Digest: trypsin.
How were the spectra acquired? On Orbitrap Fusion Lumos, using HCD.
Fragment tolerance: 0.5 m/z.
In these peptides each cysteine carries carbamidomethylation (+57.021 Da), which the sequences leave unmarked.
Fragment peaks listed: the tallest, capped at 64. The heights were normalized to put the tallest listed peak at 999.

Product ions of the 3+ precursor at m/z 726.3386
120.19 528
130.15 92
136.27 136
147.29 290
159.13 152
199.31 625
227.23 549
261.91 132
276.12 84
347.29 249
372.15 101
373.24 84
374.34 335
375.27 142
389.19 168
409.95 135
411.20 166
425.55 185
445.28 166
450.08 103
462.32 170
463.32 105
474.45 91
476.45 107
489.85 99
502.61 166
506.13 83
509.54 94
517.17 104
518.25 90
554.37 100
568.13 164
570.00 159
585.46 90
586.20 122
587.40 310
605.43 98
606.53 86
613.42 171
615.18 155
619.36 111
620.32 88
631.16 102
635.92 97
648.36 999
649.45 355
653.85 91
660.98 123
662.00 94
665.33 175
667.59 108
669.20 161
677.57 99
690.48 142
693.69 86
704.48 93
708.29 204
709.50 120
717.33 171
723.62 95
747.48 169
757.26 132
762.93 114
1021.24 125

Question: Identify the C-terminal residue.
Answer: Lysine, i.e. K.

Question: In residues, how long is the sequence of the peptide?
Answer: 18 residues in total.

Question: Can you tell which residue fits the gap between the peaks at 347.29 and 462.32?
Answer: Observed difference: 115.03. Matching residue: aspartate (D). Residue mass: 115.03.

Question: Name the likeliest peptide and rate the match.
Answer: LLFAGYDDFNCNVWDSLK
Chance of being right: 99%
Could also be: none

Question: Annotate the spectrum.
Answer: 120.19 -> imm(F); 130.15 -> y1-NH3; 136.27 -> imm(Y); 147.29 -> y1; 159.13 -> imm(W); 199.31 -> a2; 227.23 -> b2; 347.29 -> y3; 374.34 -> b3; 445.28 -> b4 or y4-NH3; 462.32 -> y4; 570.00 -> b10-H2O++; 648.36 -> y5; 649.45 -> y5 isotope; 665.33 -> b6; 747.48 -> y6

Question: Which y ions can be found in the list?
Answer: y1, y3, y4, y5 and y6.

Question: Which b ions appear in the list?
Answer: b2, b3 and b6.

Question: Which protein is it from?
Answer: Guanine nucleotide-binding protein G(I)/G(S)/G(T) subunit beta-3 (Gnb3, Q61011, Mus musculus), residues 284 to 301.

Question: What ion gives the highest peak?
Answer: The ion observed at m/z 648.36 is y5. It represents the last 5 residues (WDSLK), charge 1+.